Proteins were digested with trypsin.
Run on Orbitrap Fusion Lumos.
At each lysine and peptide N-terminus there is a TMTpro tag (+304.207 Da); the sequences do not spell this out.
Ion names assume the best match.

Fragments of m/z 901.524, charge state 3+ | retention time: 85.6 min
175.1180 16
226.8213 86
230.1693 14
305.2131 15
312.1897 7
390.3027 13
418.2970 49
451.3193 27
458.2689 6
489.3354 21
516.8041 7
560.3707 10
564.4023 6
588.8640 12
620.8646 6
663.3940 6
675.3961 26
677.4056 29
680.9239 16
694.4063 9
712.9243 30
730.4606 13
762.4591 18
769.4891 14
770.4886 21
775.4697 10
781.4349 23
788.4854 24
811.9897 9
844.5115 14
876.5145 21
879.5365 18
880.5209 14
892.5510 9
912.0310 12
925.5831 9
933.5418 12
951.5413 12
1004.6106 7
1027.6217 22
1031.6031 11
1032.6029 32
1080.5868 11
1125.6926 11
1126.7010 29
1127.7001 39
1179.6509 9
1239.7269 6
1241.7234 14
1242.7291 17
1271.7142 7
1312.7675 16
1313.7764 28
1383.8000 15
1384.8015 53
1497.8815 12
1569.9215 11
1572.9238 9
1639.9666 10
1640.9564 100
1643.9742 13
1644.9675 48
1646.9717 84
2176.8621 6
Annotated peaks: 305.2131 cleaved tag, 451.3193 y1, 620.8646 b5²⁺, 677.4056 b6²⁺, 694.4063 y3, 712.9243 b7²⁺, 762.4591 b8²⁺, 781.4349 y4, 811.9897 b9²⁺, 876.5145 b10²⁺, 912.0310 b11²⁺, 951.5413 y6, 1080.5868 y7, 1179.6509 y8
Sequences that fit: {"M(+15.99)NKEILAVVEAVSNEK": "very strong"}
PTMs: oxidation on M1
Theoretical neutral mass: 2701.5506 Da
Backbone bonds with an ion: 10 of 15
Observed mass: 2701.550 Da
Order not fixed by the main ion series: M1-I5, N14-E15
Probably mixed in: LAADVTGVPTLLVAR [z=2] - 175.1180 y1, 489.3354 b2, 560.3707 b3, 675.3961 b4, 769.4891 y7, 925.5831 y9, 1031.6031 b8, 1125.6926 y11